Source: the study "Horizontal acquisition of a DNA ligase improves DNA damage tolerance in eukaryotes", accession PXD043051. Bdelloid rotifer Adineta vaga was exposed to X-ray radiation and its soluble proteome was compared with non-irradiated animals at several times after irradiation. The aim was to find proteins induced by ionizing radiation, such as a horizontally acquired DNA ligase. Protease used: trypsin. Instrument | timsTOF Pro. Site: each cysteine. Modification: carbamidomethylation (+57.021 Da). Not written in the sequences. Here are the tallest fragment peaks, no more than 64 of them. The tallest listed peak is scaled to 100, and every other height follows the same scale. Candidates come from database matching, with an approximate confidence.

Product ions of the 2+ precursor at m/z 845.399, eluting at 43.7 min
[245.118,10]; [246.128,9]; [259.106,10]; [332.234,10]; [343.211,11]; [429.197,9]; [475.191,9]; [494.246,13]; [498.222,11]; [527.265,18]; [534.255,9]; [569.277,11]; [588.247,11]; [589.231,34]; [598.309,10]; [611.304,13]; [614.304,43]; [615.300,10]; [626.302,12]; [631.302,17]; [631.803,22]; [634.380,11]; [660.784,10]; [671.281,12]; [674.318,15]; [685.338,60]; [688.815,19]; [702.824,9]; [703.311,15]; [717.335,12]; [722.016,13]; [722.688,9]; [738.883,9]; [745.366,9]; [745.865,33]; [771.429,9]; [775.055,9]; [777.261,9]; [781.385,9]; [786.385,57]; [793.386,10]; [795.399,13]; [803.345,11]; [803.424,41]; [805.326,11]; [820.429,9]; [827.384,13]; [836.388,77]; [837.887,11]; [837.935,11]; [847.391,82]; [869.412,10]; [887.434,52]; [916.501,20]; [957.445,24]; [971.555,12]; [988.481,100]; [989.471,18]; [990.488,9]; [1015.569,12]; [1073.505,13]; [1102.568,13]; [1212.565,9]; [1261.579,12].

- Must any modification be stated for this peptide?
  No modifications to list.

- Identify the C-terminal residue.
  Arginine, symbol R.

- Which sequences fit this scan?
  EAIDCITTTASSHQR
Confidence: near certain, 99%

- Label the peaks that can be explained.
  y4: 527.265
y5: 614.304
y6: 685.338
y7: 786.385
y8: 887.434
y9: 988.481
y11: 1261.579
y11^2: 631.302
y12^2: 688.815
y13^2: 745.366
b4: 429.197
b5: 589.231
y8-H2O: 869.412
p-H2O^2: 836.388
y11^2 M+1: 631.803

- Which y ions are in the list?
  y4, y5, y6, y7, y8, y9, y11, y12 and y13.

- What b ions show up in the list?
  b4 and b5.

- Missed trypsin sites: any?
  It has none.